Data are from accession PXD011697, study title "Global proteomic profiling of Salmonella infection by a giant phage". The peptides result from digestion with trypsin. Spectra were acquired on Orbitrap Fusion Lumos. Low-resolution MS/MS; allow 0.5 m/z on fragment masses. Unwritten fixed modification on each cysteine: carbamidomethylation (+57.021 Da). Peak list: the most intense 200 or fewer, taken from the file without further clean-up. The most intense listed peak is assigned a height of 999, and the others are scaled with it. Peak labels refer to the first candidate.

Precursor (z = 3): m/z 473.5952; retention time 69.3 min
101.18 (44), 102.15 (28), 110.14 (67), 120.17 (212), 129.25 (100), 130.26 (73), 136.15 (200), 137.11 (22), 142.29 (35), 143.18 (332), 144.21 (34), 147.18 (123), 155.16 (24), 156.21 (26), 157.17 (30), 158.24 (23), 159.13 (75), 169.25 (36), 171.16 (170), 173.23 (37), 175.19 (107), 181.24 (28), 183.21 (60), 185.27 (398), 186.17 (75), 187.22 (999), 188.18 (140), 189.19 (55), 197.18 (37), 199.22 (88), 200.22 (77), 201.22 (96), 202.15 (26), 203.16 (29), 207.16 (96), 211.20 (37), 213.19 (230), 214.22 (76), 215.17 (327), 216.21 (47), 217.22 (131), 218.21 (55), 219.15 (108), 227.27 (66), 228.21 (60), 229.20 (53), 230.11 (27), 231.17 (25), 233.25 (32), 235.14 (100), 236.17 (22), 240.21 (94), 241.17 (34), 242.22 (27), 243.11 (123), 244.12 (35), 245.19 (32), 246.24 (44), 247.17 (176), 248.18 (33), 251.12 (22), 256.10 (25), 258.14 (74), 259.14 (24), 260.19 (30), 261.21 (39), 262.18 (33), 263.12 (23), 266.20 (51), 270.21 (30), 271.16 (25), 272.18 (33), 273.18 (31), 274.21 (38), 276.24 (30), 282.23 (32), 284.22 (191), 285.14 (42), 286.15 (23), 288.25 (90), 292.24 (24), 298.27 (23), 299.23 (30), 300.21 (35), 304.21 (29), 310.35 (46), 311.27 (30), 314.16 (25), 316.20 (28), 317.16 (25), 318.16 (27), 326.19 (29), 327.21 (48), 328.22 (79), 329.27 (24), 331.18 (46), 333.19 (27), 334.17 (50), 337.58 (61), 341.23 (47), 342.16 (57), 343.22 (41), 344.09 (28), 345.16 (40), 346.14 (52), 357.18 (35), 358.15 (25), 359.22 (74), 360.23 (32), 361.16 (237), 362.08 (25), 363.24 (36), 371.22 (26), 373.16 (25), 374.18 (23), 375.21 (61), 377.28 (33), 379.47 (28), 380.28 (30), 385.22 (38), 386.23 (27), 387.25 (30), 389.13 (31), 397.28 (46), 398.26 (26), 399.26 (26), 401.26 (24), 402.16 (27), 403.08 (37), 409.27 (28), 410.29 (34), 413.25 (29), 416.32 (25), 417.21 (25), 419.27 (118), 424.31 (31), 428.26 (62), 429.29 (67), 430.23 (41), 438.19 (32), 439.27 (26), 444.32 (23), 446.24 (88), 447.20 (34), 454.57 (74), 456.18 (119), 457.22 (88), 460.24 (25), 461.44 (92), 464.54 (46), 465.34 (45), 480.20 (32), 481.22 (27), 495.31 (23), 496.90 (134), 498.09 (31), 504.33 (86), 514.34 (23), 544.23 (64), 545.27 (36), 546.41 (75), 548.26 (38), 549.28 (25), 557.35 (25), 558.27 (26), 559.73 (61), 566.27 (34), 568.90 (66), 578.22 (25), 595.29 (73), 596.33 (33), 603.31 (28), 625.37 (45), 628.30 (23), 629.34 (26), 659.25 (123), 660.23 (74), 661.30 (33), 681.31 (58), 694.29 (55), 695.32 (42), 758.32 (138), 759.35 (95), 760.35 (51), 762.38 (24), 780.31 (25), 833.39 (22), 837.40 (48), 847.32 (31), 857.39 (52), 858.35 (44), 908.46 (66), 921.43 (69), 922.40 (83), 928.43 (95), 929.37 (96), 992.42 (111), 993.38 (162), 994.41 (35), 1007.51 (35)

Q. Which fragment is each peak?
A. 136.15 [imm Y] | 147.18 [y1] | 187.22 [a2] | 199.22 [y3²⁺] | 215.17 [b2] | 284.22 [y2] | 328.22 [b3] | 397.28 [y3] | 461.44 [y7²⁺] | 496.90 [y8²⁺] | 544.23 [y4] | 659.25 [y5] | 758.32 [y6] | 921.43 [y7] | 992.42 [y8]

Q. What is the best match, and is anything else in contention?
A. TLLVAYVDM[Oxidation]LHK
Reliability: almost certain, 99%
Runners-up: -

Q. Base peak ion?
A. At m/z 187.22: a2, corresponding to the first 2 residues (TL), charge 1+, minus CO.

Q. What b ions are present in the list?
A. b2 and b3.